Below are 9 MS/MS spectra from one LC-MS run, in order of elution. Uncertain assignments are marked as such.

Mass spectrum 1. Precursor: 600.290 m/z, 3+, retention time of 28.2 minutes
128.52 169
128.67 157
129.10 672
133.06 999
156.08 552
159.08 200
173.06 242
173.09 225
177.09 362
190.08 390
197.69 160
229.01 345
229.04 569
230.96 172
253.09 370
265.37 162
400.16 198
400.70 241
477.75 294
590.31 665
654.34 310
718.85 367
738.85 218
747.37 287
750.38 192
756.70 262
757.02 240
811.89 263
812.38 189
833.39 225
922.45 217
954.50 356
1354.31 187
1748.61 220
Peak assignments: 177.09 y2 +AS, 954.50 b8, 477.75 b8 2+, 590.31 b10 2+ +PQ, 654.34 b11 2+ +Q, 718.85 b12 2+ +E, 747.37 b13 2+ +G, 811.89 b14 2+ +E, 159.08 y2-H2O, 738.85 b13-NH3 2+
Top hit: KED(cam)LRPSAPQQEGEAS (confidence 0.20); alternatively KE(cam)DLRPSAPQQEGEAS (confidence 0.15); alternatively none of these (confidence 0.65)

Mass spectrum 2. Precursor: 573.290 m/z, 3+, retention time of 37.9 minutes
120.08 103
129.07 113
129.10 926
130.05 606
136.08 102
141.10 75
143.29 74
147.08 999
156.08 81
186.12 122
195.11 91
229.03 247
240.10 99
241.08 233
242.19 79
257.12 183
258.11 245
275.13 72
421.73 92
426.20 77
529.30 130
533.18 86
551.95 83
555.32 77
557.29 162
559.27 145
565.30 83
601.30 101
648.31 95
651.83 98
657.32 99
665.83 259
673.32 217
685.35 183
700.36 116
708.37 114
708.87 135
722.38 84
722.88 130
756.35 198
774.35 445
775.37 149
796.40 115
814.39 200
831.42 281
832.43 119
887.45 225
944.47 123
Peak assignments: 147.08 y1 +Q, 275.13 y2 +Q, 831.42 y7, 242.19 b2 +KL, 559.27 b5 +SDD, 673.32 b6 +N, 774.35 b7 +T, 887.45 b8 +I, 944.47 b9 +G, 601.30 b11 2+ +KE, 665.83 b12 2+ +E, 722.38 b13 2+ +I, 129.07 y1-H2O, 130.05 y1-NH3, 257.12 y2-H2O, 258.11 y2-NH3, 814.39 y7-NH3, 756.35 b7-H2O, 657.32 b12-NH3 2+, 186.12 internal GK
Top hit: KLSDDNTIGKEEIQQ (confidence 0.99)
Elemental formula: C71H120N20O29

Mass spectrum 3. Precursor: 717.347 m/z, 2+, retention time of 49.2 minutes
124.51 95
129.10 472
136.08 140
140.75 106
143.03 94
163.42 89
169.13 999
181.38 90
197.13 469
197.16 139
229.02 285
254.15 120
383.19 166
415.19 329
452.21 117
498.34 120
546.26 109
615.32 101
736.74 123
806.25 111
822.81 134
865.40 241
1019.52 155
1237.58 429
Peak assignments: 415.19 y4, 615.32 y6 +SI, 865.40 y8 +SY, 1237.58 y12, 197.13 b2 +PV, 254.15 b3 +G, 383.19 b4 +E, 1019.52 b10, 452.21 b5-H2O, 169.13 a2, 136.08 Imm-Y
Top hit: PVGESVSYSIHSTA (confidence 0.90)
Elemental formula: C62H96N16O23

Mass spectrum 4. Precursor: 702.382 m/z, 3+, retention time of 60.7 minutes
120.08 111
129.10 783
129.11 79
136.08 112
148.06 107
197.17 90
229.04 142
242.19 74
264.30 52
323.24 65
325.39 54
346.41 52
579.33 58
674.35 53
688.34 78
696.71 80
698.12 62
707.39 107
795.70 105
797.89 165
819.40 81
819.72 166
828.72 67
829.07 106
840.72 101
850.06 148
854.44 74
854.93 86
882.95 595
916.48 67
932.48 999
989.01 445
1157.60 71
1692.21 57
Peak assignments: 579.33 y5, 707.39 y6 +Q, 797.89 y14 2+, 854.44 y15 2+ +L, 882.95 y16 2+ +G, 932.48 y17 2+ +V, 989.01 y18 2+ +L, 242.19 b2 +KL, 323.24 b3-H2O, 696.71 p-NH3 3+, 129.11 Imm-R, 136.08 Imm-Y, 854.93 y15 2+ M+1
Top hit: KLVGLTGTREEVDQVARAY (confidence 0.90)
Elemental formula: C91H153N27O30

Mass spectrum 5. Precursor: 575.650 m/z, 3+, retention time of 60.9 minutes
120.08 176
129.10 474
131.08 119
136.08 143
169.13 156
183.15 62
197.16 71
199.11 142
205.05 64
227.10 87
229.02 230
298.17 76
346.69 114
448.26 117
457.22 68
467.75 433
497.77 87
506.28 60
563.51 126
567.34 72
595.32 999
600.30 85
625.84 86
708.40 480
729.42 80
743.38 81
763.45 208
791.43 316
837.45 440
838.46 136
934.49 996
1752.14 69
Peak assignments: 708.40 y6, 837.45 y7 +E, 934.49 y8 +P, 467.75 y8 2+, 595.32 b7, 298.17 b7 2+, 346.69 b8 2+ +P, 791.43 b9 +V, 763.45 a9, 199.11 internal PE-CO, 227.10 internal PE, 448.26 internal PPGPV, 136.08 Imm-Y
Top hit: KGSAPPGPVPEGSIRIY (confidence 0.90)
Elemental formula: C78H125N21O23

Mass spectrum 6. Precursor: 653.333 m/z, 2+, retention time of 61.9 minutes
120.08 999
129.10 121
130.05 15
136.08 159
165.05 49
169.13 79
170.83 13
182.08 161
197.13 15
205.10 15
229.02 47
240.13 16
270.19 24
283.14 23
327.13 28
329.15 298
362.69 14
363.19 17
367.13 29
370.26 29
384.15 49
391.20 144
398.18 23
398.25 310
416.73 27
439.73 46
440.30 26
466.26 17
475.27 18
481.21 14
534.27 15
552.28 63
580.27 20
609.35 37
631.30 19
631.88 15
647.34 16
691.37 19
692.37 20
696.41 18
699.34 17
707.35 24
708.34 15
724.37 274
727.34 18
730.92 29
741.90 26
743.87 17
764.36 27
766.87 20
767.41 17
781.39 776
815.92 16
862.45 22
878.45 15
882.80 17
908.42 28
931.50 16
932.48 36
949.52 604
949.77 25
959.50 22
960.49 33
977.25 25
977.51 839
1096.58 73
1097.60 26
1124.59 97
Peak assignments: 182.08 y1 +Y, 329.15 y2 +F, 908.42 y8, 270.19 b2 +RI, 398.25 b3 +Q, 609.35 b5 +PN, 724.37 b6 +D, 362.69 b6 2+, 781.39 b7 +G, 391.20 b7 2+, 878.45 b8 +P, 439.73 b8 2+, 977.51 b9 +V, 1124.59 b10 +F, 707.35 b6-NH3, 764.36 b7-NH3, 959.50 b9-H2O, 960.49 b9-NH3, 370.26 a3, 949.52 a9, 1096.58 a10, 169.13 internal PV-CO, 197.13 internal PV, 327.13 internal PND, 384.15 internal PNDG, 580.27 internal PNDGPV, 120.08 Imm-F, 136.08 Imm-Y
Top hit: RIQPNDGPVFY (confidence 0.99)
Elemental formula: C60H88N16O17

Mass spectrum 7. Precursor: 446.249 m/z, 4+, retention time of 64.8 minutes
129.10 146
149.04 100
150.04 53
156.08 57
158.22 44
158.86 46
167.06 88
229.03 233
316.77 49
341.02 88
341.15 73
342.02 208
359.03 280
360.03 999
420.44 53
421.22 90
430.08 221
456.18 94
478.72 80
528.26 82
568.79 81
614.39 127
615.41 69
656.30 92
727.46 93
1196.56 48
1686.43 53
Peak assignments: 156.08 y1 +H, 341.15 y4 +AGG, 456.18 y5 +N(deam), 656.30 y7 +SI, 421.22 y9 2+ +GK, 478.72 y10 2+ +D, 528.26 y11 2+ +V, 614.39 b6, 727.46 b7 +L
Top hit: KLTLSALVDGKSIN(deam)AGGH (confidence 0.90)
Elemental formula: C77H132N22O26

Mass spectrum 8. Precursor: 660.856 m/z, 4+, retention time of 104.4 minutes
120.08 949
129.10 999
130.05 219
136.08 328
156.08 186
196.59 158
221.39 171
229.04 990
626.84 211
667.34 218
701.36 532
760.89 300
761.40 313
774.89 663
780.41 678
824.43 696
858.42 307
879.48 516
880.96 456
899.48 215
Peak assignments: 667.34 y5, 780.41 y6 +L, 879.48 y7 +V, 701.36 b14 2+, 774.89 b15 2+ +F, 824.43 b16 2+ +V, 880.96 b17 2+ +L, 129.10 y1-H2O, 120.08 b3-H2O 2+, 136.08 Imm-Y
Top hit: KGAWSNVLRGM(ox)GGAFVLVLYDELK via the M+1 peak (confidence 0.70); alternatively KGAWSNVLRGM(ox)GGAFVLVLYDEIK via the M+1 peak (confidence 0.20)

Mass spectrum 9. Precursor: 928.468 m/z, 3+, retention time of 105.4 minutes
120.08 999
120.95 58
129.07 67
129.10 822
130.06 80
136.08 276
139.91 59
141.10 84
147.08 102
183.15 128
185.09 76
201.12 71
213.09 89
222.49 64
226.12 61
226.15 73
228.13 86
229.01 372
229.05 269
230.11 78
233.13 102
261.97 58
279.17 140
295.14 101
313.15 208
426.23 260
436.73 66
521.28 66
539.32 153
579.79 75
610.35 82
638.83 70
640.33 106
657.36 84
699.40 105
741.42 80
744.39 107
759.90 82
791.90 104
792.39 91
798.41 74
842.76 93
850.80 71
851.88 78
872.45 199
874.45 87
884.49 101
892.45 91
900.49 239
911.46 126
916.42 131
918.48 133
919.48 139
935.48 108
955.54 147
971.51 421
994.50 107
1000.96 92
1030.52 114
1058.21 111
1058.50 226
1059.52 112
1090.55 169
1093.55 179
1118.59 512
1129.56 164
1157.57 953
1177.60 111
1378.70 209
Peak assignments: 279.17 y2 +FL, 744.39 b7, 872.45 b8 +Q, 436.73 b8 2+, 971.51 b9 +V, 1118.59 b10 +F, 1378.70 b12 +PY, 1129.56 b20-NH3 2+, 640.33 internal PSVLNE, 657.36 internal PYPSVL, 120.08 Imm-F, 136.08 Imm-Y
Top hit: KGQLTTDQVFPYPSVLNEEQTQFL via the M+1 peak (confidence 0.85); alternatively none of these (confidence 0.15)
Elemental formula: C126H192N30O41

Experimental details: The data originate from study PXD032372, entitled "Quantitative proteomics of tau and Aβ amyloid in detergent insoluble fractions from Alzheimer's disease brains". The sample was taken from Homo sapiens. Experimental condition: material: frontal cortex; clinical group: Alzheimer's disease. The enzyme used for digestion was Lys-N. Note that the data were acquired on Orbitrap Eclipse with HCD fragmentation.